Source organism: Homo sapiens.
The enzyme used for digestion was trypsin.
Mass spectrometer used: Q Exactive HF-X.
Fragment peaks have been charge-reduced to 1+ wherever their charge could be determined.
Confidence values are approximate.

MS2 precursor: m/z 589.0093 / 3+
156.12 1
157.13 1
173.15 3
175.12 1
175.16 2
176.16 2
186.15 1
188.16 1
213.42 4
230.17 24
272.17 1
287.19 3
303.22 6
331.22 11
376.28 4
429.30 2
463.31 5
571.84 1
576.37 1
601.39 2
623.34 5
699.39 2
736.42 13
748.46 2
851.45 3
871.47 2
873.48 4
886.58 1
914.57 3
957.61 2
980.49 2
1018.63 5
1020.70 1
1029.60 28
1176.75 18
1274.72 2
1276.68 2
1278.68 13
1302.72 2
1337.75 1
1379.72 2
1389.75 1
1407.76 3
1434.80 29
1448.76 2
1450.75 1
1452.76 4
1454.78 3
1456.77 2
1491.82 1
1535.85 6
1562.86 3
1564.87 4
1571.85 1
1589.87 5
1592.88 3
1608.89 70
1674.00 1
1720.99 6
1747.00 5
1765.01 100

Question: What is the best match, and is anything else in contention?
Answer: [+229.1629]-TPK[+229.1629]EDLC[+57.0215]SK[+229.1629] (99%)

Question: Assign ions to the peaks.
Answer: 230.17 tag ion; 303.22 a1; 331.22 b1; 376.28 y1; 463.31 y2; 571.84 b6++; 623.34 y3; 699.39 internal-PK[+229.1629]ED; 736.42 y4; 851.45 y5; 886.58 a4; 914.57 b4; 980.49 y6; 1029.60 b5; 1274.72 a7; 1302.72 b7; 1337.75 y7; 1389.75 b8; 1434.80 y8; 1765.01 precursor

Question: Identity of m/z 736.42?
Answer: At m/z 736.42 the ion is y4, which denotes the last 4 residues (LCSK), charge 1+.

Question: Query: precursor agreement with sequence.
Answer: The calculated m/z equals 589.0093; accordingly, the error equals 0.0 ppm.